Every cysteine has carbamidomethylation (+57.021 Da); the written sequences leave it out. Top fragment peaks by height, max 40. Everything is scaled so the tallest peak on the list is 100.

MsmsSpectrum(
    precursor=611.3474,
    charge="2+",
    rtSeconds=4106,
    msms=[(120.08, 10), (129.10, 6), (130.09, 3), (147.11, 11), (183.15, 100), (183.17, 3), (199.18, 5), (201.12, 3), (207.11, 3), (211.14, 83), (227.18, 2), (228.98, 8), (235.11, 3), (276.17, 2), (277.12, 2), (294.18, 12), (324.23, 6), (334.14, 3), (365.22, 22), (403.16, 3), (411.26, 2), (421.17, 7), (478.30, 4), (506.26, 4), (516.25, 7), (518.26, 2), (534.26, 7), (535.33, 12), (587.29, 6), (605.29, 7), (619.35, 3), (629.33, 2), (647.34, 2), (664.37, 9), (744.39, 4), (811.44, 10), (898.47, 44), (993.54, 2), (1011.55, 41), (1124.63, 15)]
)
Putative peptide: PLISFEGIAFK [very strong, 99%]
Chemical formula: C60H92N12O15 | Calculated monoisotopic mass: 1220.6805 Da | Order not fixed by the main ion series: none
Fragment ions:
120.08  imm. F
129.10  y1-H2O
130.09  y1-NH3
147.11  y1
183.15  a2
199.18  internal-LI-CO
201.12  internal-IS
207.11  internal-SF-CO
211.14  b2
227.18  internal-LI
235.11  internal-SF
276.17  y2-H2O
277.12  internal-FE
294.18  y2
324.23  b3
334.14  internal-FEG
365.22  y3
411.26  b4
421.17  internal-SFEG
478.30  y4
535.33  y5
647.34  y6-NH3
664.37  y6
744.39  b7
811.44  y7
898.47  y8
993.54  y9-H2O
1011.55  y9
1124.63  y10

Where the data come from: Experimental condition: organism: Metallosphaera javensis; material: whole cells; treatment: none (host monoculture). The peptides come from proteins digested with trypsin. Tandem mass spectra were obtained on Orbitrap Exploris 480 by means of HCD fragmentation.